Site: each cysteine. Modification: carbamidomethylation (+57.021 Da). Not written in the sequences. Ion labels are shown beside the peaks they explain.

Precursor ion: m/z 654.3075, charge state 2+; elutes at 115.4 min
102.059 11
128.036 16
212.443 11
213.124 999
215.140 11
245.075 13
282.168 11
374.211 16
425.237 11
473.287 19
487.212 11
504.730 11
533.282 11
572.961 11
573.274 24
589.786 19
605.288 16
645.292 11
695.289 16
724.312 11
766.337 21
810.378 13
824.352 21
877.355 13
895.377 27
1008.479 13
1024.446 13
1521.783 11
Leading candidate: unidentified
Precursor neutral mass: 1306.600 Da

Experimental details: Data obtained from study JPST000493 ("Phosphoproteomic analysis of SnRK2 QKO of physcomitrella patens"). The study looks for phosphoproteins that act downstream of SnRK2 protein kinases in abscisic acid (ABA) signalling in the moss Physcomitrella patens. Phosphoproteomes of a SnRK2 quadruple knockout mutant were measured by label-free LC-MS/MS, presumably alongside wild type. Sample details: organism: Physcomitrella patens. Digest: trypsin. The spectra were recorded on TripleTOF 5600.